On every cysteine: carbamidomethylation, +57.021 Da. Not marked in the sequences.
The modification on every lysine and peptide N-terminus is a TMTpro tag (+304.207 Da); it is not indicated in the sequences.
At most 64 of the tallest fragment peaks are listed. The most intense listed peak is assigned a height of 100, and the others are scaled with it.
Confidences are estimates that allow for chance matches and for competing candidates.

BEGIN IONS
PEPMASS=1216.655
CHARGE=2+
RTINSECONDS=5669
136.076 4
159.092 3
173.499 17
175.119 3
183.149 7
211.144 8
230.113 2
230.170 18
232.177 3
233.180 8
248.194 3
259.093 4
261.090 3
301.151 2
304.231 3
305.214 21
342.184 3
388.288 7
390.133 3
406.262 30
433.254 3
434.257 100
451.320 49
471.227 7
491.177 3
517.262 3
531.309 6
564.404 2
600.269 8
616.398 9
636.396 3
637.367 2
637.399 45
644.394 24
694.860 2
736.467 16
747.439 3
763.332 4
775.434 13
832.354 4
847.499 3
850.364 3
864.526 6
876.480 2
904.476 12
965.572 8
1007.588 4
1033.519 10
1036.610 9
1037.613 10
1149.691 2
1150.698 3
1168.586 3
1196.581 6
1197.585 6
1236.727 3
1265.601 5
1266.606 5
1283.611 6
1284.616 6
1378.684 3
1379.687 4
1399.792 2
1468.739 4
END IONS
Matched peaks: [(434.257, "b1"), (451.320, "y1"), (637.399, "y2"), (406.262, "a1"), (644.394, "b3"), (305.214, "intact tag"), (736.467, "y3"), (775.434, "b4"), (904.476, "b5"), (1033.519, "b6"), (1037.613, "y6 M+1"), (1036.610, "y6"), (616.398, "a3"), (965.572, "y5"), (600.269, "int(PLMEE)"), (211.144, "int(PL)"), (471.227, "int(PLME)"), (183.149, "int(PL-CO)"), (1197.585, "b7 M+1"), (1284.616, "b8 M+1"), (531.309, "b2"), (1196.581, "b7"), (1283.611, "b8"), (864.526, "y4"), (1266.606, "b8-H2O M+1"), (1265.601, "b8-H2O"), (136.076, "imm. Y"), (763.332, "int(PLMEEY)"), (1379.687, "b9-H2O M+1"), (259.093, "int(EE)"), (390.133, "int(MEE)"), (261.090, "int(ME)"), (1378.684, "b9-H2O"), (342.184, "int(PLM)"), (159.092, "imm. W"), (747.439, "a4"), (1168.586, "a7"), (1236.727, "y8"), (1150.698, "y7 M+1"), (847.499, "y4-NH3"), (1149.691, "y7"), (1399.792, "y9"), (876.480, "a5"), (230.113, "int(TQ)"), (301.151, "int(ATQ)")]
Likeliest peptide: EPLMEEYSIATQVWK
Probability: 99%
Formula: C99[13C]14H176N20[15N]4O32S | Calculated monoisotopic mass: 2431.2954 Da | Explained intensity: 84% | Cleavages seen: 14 of 14 | Source protein: AMP deaminase 2 (Ampd2, Q02356) | Organism: Rattus norvegicus | Precursor neutral mass: 2431.295 Da | Order not fixed by the main ion series: none

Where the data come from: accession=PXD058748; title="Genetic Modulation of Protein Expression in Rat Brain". Origin (species): Rattus norvegicus. Sample conditions: material: whole brain. Protein cleavage by trypsin. The instrument in this experiment was Orbitrap Fusion; ions were fragmented by HCD.